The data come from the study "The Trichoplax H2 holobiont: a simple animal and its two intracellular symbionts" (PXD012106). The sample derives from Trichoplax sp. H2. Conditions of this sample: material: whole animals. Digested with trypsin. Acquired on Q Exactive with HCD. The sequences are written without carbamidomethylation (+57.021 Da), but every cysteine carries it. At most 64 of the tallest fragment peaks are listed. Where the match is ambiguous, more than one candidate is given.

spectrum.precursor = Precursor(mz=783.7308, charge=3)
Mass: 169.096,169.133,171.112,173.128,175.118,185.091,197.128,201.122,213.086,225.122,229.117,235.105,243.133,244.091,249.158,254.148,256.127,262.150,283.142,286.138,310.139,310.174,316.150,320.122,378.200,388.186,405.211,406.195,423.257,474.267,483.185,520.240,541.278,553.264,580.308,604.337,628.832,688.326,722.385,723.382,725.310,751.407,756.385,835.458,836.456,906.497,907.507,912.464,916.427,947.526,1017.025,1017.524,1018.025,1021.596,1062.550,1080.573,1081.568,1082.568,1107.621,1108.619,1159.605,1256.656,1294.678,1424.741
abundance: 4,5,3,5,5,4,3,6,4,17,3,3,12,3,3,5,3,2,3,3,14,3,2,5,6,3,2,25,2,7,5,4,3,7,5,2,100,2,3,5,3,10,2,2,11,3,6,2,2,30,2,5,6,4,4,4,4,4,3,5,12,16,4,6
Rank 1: [Acetyl]-SLYFGDISPAPPDPVFNITTR (almost certain)
Matched intensity: 75% | Bonds covered: 13 of 20 | From protein: Aspartate aminotransferase (TRIADDRAFT_51058, B3SB31) | Protein positions: 2-22 | Neutral mass: 2348.171 Da | Residues whose order the peaks leave open: S1-L2, G5-D6, P9-A10, P14-V15, N17-T20
Matched peaks: 175.118 y1 +R | 604.337 y5 | 751.407 y6 +F | 947.526 y8 +PV | 474.267 y8 2+ | 1062.550 y9 +D | 1159.605 y10 +P | 580.308 y10 2+ | 1256.656 y11 +P | 628.832 y11 2+ | 1424.741 y13 +PA | 756.385 y14 2+ +S | 243.133 b2 +[Acetyl]-SL | 406.195 b3 +Y | 553.264 b4 +F | 725.310 b6 +GD | 225.122 b2-H2O | 388.186 b3-H2O | 378.200 a3 | 169.096 int(PA) | 169.133 int(PV-CO) | 173.128 int(IS-CO) | 185.091 int(SP) | 197.128 int(PV) | 201.122 int(IS) | 213.086 int(PD) | 229.117 int(DI) | 256.127 int(SPA) | 286.138 int(GDI) | 310.139 int(PPD) | 316.150 int(DIS) | 320.122 int(FGD) | 483.185 int(YFGD)